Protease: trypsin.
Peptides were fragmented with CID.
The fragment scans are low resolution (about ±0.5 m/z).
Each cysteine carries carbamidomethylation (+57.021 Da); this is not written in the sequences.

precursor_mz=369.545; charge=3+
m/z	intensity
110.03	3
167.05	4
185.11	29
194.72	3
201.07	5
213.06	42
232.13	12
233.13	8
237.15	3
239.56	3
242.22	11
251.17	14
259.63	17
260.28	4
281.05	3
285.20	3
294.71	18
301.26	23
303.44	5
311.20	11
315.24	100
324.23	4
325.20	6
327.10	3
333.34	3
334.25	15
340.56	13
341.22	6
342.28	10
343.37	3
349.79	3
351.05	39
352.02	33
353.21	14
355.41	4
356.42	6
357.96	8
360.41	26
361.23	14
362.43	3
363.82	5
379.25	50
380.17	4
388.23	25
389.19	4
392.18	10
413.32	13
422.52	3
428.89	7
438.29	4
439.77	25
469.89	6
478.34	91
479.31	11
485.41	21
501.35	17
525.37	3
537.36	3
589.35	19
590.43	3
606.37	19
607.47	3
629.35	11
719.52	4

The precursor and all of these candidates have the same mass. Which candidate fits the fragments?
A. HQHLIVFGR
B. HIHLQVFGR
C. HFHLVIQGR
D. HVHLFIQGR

Answer: B

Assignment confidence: 0.99
Marked peaks: [(232.13, "y2"), (242.22, "b4-H2O^2+"), (251.17, "b2 or b4^2+"), (315.24, "b5^2+"), (360.41, "y6^2+"), (379.25, "y3"), (380.17, "y3 isotope"), (388.23, "b3"), (389.19, "b3 isotope"), (428.89, "y7^2+"), (438.29, "b7^2+"), (478.34, "y4"), (479.31, "y4 isotope"), (485.41, "y8^2+"), (501.35, "b4"), (589.35, "y5-NH3"), (590.43, "y5-NH3 isotope"), (606.37, "y5"), (607.47, "y5 isotope"), (629.35, "b5"), (719.52, "y6")]